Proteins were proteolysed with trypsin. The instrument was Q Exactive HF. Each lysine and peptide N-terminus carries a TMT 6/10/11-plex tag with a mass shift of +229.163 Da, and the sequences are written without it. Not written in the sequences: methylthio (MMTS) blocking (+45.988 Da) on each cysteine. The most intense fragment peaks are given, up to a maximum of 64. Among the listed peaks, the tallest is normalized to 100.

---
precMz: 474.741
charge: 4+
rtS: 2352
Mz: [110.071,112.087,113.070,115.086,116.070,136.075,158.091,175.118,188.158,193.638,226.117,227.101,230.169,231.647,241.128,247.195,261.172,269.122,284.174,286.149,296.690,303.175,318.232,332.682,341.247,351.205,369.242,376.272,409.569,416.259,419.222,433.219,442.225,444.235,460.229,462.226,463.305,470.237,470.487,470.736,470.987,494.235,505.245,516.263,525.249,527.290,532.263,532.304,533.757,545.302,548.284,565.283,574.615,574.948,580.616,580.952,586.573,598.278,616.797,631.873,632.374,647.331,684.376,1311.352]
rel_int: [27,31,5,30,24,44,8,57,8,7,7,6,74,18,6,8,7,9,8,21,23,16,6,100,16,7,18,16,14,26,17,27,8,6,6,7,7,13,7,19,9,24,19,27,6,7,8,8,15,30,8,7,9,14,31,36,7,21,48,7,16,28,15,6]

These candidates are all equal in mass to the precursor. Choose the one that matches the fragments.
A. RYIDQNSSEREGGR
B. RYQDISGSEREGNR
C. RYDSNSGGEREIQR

Option C.

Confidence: 99%
Matched peaks:
- 175.118: y1 +R
- 303.175: y2 +Q
- 416.259: y3 +I
- 545.302: y4 +E
- 351.205: y5^2 +R
- 444.235: y7^2 +GE
- 516.263: y9^2 +SG
- 616.797: y11^2 +SN
- 193.638: b1^2 +R
- 332.682: b3^2 +YD
- 433.219: b5^2 +SN
- 505.245: b7^2 +SG
- 533.757: b8^2 +G
- 598.278: b9^2 +E
- 494.235: b11^3 +RE
- 574.615: b13^3 +IQ
- 158.091: y1-NH3
- 286.149: y2-NH3
- 527.290: y4-H2O
- 684.376: y5-NH3
- 532.304: b2-NH3
- 647.331: b3-NH3
- 470.237: prec-H2O^4
- 470.487: prec-NH3^4
- 112.087: imm(R-NH3)
- 136.075: imm(Y)
- 230.169: tag ion
- 574.948: b13^3 M+1